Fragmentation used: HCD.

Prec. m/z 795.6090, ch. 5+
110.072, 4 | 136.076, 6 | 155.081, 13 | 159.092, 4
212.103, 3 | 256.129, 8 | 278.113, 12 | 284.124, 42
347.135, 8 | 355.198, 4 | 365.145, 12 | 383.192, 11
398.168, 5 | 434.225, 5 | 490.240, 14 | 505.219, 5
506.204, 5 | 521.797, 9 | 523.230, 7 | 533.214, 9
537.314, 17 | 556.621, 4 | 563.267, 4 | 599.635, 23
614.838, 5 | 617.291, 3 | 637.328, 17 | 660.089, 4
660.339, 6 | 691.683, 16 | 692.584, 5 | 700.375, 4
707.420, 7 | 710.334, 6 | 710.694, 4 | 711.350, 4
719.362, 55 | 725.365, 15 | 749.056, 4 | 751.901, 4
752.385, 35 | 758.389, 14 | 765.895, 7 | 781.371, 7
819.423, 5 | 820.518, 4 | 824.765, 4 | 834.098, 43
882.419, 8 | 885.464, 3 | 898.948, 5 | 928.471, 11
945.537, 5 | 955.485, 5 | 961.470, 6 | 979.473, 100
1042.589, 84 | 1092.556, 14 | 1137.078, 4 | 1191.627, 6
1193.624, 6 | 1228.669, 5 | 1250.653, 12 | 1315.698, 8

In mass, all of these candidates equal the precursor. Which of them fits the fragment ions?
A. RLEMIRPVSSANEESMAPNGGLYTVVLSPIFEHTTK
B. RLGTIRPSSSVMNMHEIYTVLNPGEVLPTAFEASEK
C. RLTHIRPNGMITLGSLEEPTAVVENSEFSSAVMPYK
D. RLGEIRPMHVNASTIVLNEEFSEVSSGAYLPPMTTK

B. The b and y ions that match come to 0 for A, 24 for B, 2 for C and 0 for D.

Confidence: confident
Peak annotations:
* 434.225 = y4
* 563.267 = y5
* 710.334 = y6
* 781.371 = y7
* 882.419 = y8
* 979.473 = y9
* 490.240 = y9(2+)
* 1092.556 = y10
* 1191.627 = y11
* 700.375 = b13(2+)
* 765.895 = b14(2+)
* 556.621 = b15(3+)
* 898.948 = b16(2+)
* 599.635 = b16(3+)
* 955.485 = b17(2+)
* 637.328 = b17(3+)
* 691.683 = b18(3+)
* 725.365 = b19(3+)
* 1137.078 = b20(2+)
* 758.389 = b20(3+)
* 1193.624 = b21(2+)
* 1250.653 = b22(2+)
* 834.098 = b22(3+)
* 928.471 = b25(3+)
* 961.470 = y9-H2O
* 155.081 = internal-PG
* 212.103 = internal-NP
* 284.124 = internal-PGE
* 383.192 = internal-PGEV
* 398.168 = internal-NPGE
* 617.291 = internal-PTAFEA
* 110.072 = imm H
* 136.076 = imm Y